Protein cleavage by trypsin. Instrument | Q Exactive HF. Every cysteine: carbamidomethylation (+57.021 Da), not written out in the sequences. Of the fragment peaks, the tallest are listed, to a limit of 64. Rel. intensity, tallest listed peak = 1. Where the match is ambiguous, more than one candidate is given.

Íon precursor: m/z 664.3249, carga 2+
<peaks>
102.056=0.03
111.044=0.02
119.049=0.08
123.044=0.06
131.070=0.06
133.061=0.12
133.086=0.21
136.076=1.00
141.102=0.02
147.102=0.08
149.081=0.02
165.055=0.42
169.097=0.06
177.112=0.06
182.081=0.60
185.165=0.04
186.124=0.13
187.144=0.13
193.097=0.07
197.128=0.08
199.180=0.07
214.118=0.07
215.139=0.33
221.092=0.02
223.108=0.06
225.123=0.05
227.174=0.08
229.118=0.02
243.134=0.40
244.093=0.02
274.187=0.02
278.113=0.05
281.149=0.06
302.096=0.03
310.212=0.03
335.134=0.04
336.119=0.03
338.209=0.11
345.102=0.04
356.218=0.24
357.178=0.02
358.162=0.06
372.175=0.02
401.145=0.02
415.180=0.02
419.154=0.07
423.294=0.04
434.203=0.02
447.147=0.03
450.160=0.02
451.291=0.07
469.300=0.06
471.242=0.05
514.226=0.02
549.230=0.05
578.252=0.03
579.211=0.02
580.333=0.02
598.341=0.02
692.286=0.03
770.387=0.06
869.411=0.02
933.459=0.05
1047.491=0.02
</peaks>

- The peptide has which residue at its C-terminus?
  Y = tyrosine.

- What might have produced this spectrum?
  {"ELLLEDGYNVY": "almost certain"}

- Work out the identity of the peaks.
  {"y1 +Y": 182.08, "y2 +V": 281.15, "b2 +EL": 243.13, "b3 +L": 356.22, "b4 +L": 469.30, "b5 +E": 598.34, "b7 +DG": 770.39, "b8 +Y": 933.46, "b9 +N": 1047.49, "b2-H2O": 225.12, "b3-H2O": 338.21, "b4-H2O": 451.29, "b5-H2O": 580.33, "a1": 102.06, "a2": 215.14, "int NV-CO": 186.12, "int GY-CO": 193.10, "int LL-CO": 199.18, "int NV": 214.12, "int GY": 221.09, "int LL": 227.17, "int YN": 278.11, "int EDG": 302.10, "int GYN": 335.13, "int DGY": 336.12, "int LED": 358.16, "int LEDG": 415.18, "int GYNV": 434.20, "int DGYN": 450.16, "int LLED": 471.24, "imm(Y)": 136.08}